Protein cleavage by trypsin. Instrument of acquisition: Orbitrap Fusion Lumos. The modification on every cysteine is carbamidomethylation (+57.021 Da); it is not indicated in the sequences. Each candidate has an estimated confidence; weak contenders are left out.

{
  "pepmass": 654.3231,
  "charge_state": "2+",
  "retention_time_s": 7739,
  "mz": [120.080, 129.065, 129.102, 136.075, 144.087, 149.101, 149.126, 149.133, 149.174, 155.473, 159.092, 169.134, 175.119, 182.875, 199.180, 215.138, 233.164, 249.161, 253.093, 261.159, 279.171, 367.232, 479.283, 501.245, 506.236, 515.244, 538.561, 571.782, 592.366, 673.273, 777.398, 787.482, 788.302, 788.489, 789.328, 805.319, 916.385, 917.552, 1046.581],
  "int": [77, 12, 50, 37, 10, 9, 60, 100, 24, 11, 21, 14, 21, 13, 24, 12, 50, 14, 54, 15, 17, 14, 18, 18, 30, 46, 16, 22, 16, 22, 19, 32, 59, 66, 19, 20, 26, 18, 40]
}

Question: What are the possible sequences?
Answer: HDSFWDKLIF
Certainty: confident, 99%

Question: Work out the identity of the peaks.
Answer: 279.171 = y_2 | 253.093 = b_2 | 673.273 = b_5 | 788.302 = b_6 | 916.385 = b_7 | 515.244 = b_8^2 | 571.782 = b_9^2 | 261.159 = y_2-18 | 506.236 = b_8-18^2 | 120.080 = Imm-F | 159.092 = Imm-W

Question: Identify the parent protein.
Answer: Long-chain-fatty-acid--CoA ligase 5 (ACSL5, Q9ULC5), residues 393 to 402.

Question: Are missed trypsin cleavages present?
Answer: Missed cleavages: 1; C-terminal to K7.

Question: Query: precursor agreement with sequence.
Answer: Calc. m/z 654.3246, error -2.3 ppm.